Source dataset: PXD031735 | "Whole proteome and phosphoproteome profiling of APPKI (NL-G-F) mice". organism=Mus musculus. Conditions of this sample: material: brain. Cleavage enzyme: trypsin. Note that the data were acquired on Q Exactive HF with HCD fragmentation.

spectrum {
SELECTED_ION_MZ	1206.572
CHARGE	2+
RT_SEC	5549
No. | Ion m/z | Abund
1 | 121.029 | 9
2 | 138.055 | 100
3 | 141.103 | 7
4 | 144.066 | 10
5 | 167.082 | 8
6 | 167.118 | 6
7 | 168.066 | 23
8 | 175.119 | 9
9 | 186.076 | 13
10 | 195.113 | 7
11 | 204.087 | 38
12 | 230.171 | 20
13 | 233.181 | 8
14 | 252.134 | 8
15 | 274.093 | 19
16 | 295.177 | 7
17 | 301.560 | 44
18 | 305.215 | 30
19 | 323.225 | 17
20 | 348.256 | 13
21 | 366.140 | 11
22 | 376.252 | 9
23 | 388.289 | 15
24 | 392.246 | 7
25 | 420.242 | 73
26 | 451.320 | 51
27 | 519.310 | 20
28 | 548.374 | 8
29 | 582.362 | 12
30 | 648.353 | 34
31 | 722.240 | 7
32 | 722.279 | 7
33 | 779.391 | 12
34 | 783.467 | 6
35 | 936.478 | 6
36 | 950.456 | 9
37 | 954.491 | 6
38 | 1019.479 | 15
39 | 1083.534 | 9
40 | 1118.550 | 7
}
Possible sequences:
1) (+304.21)-DVEMGNS(+79.97)VIEENEMK(+304.21), probability 99%
Modified residues: a TMTpro tag on the N-terminus, phosphorylation on S7 and a TMTpro tag on K15 | Elemental formula: C85[13C]14H165N20[15N]4O38PS2 | Theoretical neutral mass: 2411.1247 Da | Cleavages seen: 9 of 14 | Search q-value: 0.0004 | Protein's organism: Mus musculus | Measured neutral mass: 2411.129 Da
Peak identities: 305.215 = whole tag, 392.246 = a(1), 420.242 = b(1), 451.320 = y(1), 519.310 = b(2), 582.362 = y(2), 648.353 = b(3), 779.391 = b(4), 936.478 = y(5)-H2O, 950.456 = b(6), 954.491 = y(5), 1019.479 = b(7)-H3PO4, 1083.534 = y(6), 1118.550 = b(8)-H3PO4